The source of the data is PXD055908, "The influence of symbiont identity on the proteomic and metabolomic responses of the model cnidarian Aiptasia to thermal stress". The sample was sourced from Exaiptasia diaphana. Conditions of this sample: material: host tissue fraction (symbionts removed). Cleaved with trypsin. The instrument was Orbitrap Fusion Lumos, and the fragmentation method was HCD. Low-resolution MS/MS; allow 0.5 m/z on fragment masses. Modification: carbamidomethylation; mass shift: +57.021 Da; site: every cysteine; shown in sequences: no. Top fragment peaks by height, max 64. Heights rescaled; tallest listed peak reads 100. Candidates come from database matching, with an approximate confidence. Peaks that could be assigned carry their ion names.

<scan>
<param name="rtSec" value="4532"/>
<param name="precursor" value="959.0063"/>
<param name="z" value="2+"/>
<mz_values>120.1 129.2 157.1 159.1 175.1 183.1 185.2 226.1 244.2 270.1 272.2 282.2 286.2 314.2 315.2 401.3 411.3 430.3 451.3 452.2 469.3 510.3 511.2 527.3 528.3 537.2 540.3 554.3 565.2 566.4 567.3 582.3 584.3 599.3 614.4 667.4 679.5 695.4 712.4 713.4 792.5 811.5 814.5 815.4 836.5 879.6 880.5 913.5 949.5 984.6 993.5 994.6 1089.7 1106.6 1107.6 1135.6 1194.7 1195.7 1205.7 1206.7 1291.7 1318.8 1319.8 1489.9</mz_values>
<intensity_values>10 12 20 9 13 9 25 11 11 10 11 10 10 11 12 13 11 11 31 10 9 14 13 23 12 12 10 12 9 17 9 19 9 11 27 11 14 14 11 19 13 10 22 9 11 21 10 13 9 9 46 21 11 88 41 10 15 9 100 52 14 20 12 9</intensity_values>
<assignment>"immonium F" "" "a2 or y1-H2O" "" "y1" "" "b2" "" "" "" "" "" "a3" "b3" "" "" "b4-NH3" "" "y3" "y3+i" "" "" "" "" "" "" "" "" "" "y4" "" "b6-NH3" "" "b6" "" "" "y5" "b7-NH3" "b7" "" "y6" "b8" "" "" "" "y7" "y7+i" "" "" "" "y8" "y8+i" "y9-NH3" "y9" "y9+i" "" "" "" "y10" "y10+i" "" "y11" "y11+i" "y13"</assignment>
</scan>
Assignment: ALENGNIVLNSLLDFER
Confidence: 0.99
Molecular formula: C84H137N23O28; Theoretical neutral mass: 1916.0003 Da; Precursor error: -1.2 ppm; Bond coverage: 13 of 16; Species: Exaiptasia diaphana; Observed mass: 1915.998 Da